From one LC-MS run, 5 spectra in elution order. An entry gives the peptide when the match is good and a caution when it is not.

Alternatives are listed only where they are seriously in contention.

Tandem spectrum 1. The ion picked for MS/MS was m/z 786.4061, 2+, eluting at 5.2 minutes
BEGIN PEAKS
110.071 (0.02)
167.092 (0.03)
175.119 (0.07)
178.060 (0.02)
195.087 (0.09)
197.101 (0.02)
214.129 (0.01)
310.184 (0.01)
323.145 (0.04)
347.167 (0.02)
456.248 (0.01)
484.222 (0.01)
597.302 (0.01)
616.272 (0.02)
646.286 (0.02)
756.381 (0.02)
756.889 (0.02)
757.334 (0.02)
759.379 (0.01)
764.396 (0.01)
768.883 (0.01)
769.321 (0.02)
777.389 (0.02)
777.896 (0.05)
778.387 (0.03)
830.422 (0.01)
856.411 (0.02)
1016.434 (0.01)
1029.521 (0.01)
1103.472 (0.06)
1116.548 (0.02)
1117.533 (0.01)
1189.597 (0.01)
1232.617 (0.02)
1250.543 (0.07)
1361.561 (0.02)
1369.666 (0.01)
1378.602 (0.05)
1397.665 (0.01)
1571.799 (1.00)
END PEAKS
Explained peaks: 175.119 is y(1)+ +R, 759.379 is y(6)+, 830.422 is y(7)+ +A, 1029.521 is y(9)+ +AQ, 1116.548 is y(10)+ +S, 214.129 is b(2)+ +GR, 456.248 is b(4)+ +LE, 1189.597 is b(11)+, 1397.665 is b(13)+ +AH, 197.101 is b(2)-NH3+, 310.184 is b(3)-NH3+, 597.302 is b(6)-NH3+, 777.389 is precursor-H2O++, 777.896 is precursor-NH3++, 1571.799 is precursor+, 110.071 is H immonium
Best hit: GRLESAQATFQAHR [very high]
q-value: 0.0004
Residues whose order the peaks leave open: G1-R2, L3-E4, A6-Q7, T9-Q11, A12-H13

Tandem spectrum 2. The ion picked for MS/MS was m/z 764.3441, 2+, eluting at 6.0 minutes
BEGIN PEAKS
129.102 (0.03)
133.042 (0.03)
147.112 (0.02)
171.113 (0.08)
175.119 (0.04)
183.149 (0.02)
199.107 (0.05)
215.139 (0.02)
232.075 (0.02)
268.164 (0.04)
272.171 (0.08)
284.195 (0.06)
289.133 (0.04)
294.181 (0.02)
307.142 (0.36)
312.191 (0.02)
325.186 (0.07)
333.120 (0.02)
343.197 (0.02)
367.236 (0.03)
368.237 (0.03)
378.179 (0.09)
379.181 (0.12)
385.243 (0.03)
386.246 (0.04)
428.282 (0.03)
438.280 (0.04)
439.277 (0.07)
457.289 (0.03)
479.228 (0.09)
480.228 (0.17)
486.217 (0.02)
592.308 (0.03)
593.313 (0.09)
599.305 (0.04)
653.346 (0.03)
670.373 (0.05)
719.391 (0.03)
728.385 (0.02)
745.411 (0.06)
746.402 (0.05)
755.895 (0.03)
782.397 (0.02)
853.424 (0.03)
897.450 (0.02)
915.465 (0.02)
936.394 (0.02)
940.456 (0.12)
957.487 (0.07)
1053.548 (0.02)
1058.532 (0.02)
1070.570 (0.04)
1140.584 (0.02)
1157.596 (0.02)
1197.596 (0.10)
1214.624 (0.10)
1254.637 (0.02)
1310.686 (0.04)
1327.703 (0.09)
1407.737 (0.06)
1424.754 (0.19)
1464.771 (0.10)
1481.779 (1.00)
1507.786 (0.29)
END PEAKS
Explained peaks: no assignments
Best hit: unassigned
Seems to contain ions of: TPLGSISAENQRPR (2+), giving 175.119 is y(1)+, 199.107 is b(2)+, 272.171 is y(2)+, 312.191 is b(3)+, 670.373 is y(5)+, 957.487 is y(8)+, 1070.570 is y(9)+, 1157.596 is y(10)+, 1214.624 is y(11)+, 1254.637 is b(12)+, 1327.703 is y(12)+, 1424.754 is y(13)+

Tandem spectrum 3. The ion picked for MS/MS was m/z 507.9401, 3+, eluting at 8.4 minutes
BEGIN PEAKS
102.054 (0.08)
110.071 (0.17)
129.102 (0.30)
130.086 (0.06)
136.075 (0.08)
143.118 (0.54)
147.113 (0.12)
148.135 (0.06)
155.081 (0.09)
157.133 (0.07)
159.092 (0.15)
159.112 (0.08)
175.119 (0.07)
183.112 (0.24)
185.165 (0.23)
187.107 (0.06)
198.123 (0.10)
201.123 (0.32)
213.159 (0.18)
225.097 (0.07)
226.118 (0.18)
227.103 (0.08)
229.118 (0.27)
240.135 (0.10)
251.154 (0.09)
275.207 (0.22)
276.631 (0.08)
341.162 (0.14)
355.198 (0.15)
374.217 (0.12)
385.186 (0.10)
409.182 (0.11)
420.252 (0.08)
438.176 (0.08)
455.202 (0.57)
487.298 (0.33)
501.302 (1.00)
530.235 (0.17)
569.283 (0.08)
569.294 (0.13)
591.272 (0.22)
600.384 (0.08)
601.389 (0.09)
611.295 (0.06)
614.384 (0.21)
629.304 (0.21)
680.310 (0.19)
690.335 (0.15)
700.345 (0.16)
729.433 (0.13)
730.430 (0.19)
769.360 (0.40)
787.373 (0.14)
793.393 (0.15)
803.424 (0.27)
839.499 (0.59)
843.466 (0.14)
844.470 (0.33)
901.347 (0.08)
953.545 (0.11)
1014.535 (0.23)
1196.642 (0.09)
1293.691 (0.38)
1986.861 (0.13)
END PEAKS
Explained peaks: 147.113 is y(1)+ +K, 275.207 is y(2)+ +K, 501.302 is y(4)+ +PE, 251.154 is y(4)++, 614.384 is y(5)+ +I, 839.499 is y(7)+ +PQ, 420.252 is y(7)++, 953.545 is y(8)+ +N, 1196.642 is y(10)+ +GW, 1293.691 is y(11)+ +P, 229.118 is b(2)+ +LD, 129.102 is y(1)-H2O+, 130.086 is y(1)-NH3+, 201.123 is a(2)+, 341.162 is internal PGW, 355.198 is internal PEK, 455.202 is internal PGWN, 680.310 is internal PGWNPQ, 102.054 is E immonium, 159.092 is W immonium
Best hit: LDPGWNPQIPEKK [very high]
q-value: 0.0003
Residues whose order the peaks leave open: L1-D2, G4-W5, P7-Q8, P10-E11

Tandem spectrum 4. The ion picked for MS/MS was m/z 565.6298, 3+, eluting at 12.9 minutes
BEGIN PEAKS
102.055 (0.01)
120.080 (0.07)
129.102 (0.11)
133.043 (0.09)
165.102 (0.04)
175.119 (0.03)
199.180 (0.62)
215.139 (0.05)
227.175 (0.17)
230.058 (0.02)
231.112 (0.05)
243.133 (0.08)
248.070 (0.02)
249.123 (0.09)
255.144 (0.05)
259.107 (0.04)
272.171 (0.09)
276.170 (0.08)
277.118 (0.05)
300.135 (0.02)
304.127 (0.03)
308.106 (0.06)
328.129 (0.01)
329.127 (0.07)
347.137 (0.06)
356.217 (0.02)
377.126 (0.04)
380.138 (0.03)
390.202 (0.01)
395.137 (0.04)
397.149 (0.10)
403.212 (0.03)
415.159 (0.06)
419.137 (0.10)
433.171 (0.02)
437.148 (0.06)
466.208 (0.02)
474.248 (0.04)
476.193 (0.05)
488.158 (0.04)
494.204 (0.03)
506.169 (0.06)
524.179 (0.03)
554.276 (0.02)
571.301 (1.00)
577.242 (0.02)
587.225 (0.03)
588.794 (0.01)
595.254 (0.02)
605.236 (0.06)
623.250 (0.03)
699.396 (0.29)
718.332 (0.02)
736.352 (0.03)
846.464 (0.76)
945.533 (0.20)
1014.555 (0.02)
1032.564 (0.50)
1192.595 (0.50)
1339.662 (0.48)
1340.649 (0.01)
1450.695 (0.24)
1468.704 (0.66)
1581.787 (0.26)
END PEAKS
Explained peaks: 175.119 is y(1)+ +R, 272.171 is y(2)+ +P, 403.212 is y(3)+ +M, 474.248 is y(4)+ +A, 571.301 is y(5)+ +P, 699.396 is y(6)+ +K, 846.464 is y(7)+ +F, 945.533 is y(8)+ +V, 1032.564 is y(9)+ +S, 1192.595 is y(10)+ +C[+57.0215], 1339.662 is y(11)+ +F, 1468.704 is y(12)+ +E, 1581.787 is y(13)+ +L, 227.175 is b(2)+ +LL, 356.217 is b(3)+ +E, 255.144 is y(2)-NH3+, 554.276 is y(5)-NH3+, 1014.555 is y(9)-H2O+, 1450.695 is y(12)-H2O+, 199.180 is a(2)+, 215.139 is internal LE-CO, 230.058 is internal C[+57.0215]S-H2O, 243.133 is internal LE, 248.070 is internal C[+57.0215]S, 249.123 is internal EF-CO, 259.107 is internal EF-H2O, 276.170 is internal FK, 277.118 is internal EF, 300.135 is internal PAM, 308.106 is internal FC[+57.0215], 329.127 is internal C[+57.0215]SV-H2O, 347.137 is internal C[+57.0215]SV, 377.126 is internal FC[+57.0215]S-H2O, 390.202 is internal LEF, 395.137 is internal FC[+57.0215]S, 419.137 is internal EFC[+57.0215]-H2O, 437.148 is internal EFC[+57.0215], 494.204 is internal FC[+57.0215]SV, 524.179 is internal EFC[+57.0215]S, 102.055 is E immonium, 120.080 is F immonium, 133.043 is C(cam) immonium
Best hit: LLEFC[+57.0215]SVFKPAMPR [very high]
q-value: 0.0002
Residues whose order the peaks leave open: none

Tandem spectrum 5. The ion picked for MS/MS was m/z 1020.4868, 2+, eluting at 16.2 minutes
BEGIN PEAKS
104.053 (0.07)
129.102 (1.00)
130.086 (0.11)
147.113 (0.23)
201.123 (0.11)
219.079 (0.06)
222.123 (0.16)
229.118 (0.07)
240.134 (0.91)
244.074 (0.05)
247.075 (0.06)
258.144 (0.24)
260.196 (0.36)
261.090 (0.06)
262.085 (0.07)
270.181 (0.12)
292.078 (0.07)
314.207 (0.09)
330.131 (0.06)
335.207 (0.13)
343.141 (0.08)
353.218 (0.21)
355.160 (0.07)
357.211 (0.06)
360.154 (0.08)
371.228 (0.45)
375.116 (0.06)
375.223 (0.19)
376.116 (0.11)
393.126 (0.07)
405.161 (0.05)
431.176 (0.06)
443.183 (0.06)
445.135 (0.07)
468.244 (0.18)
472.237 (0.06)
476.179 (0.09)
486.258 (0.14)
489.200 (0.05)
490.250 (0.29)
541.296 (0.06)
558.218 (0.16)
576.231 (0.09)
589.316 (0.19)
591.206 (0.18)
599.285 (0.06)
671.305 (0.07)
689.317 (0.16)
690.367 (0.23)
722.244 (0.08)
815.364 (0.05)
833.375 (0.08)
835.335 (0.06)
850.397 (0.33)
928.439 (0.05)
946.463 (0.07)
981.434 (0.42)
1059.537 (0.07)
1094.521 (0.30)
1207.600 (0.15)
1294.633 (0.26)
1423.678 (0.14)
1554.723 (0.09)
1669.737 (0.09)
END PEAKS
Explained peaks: 147.113 is y(1)+ +K, 260.196 is y(2)+ +L, 375.223 is y(3)+ +D, 490.250 is y(4)+ +D, 589.316 is y(5)+ +V, 690.367 is y(6)+ +T, 850.397 is y(7)+ +C[+57.0215], 981.434 is y(8)+ +M, 1094.521 is y(9)+ +L, 1207.600 is y(10)+ +L, 1294.633 is y(11)+ +S, 1423.678 is y(12)+ +E, 1554.723 is y(13)+ +M, 1669.737 is y(14)+ +D, 258.144 is b(2)+ +EK, 371.228 is b(3)+ +I, 486.258 is b(4)+ +D, 833.375 is b(7)+ +MES, 946.463 is b(8)+ +L, 1059.537 is b(9)+ +L, 129.102 is y(1)-H2O+, 130.086 is y(1)-NH3+, 357.211 is y(3)-H2O+, 472.237 is y(4)-H2O+, 240.134 is b(2)-H2O+, 353.218 is b(3)-H2O+, 468.244 is b(4)-H2O+, 599.285 is b(5)-H2O+, 815.364 is b(7)-H2O+, 928.439 is b(8)-H2O+, 201.123 is internal SL, 219.079 is internal DM-CO, 229.118 is internal ID, 244.074 is internal C[+57.0215]T-H2O, 247.075 is internal DM, 261.090 is internal ME, 262.085 is internal C[+57.0215]T, 292.078 is internal MC[+57.0215], 314.207 is internal SLL, 330.131 is internal VDD, 375.116 is internal MC[+57.0215]T-H2O, 376.116 is internal DME, 393.126 is internal MC[+57.0215]T, 405.161 is internal LMC[+57.0215], 431.176 is internal TVDD, 476.179 is internal C[+57.0215]TVD, 489.200 is internal IDME, 104.053 is M immonium
Best hit: EKIDMESLLMC[+57.0215]TVDDLK [very high]
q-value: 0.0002
Residues whose order the peaks leave open: E1-K2

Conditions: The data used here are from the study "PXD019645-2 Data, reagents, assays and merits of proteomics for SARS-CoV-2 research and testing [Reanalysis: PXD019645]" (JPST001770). Protein cleavage by trypsin. Instrument used: Orbitrap Fusion Lumos.